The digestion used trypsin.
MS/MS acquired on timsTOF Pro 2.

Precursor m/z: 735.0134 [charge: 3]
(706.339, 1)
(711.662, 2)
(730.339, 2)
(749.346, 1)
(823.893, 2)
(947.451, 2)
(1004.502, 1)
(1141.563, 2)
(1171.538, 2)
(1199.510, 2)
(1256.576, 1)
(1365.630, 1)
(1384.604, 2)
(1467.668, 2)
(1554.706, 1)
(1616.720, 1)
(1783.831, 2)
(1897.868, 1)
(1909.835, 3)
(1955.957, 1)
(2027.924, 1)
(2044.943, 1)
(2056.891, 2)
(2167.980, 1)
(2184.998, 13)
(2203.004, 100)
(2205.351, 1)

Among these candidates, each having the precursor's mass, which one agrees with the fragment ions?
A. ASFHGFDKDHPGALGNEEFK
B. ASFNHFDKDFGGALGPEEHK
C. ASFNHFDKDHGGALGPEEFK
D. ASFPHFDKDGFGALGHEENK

The answer is ASFNHFDKDHGGALGPEEFK, option C. Matched fragment ions of the b and y series: 4 for A, 8 for B, 14 for C and 3 for D.

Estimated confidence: confident
Peak annotations: 2203.00 (precursor+), 1909.84 (b18+), 1199.51 (b10+), 2056.89 (b19+), 823.89 (y15++), 1783.83 (y16+), 1141.56 (y11+), 1384.60 (b13+), 1554.71 (b15+), 1897.87 (y17+), 1004.50 (y10+), 749.35 (b14++), 2027.92 (y18-NH3+), 706.34 (y6+), 2044.94 (y18+), 1256.58 (y12+)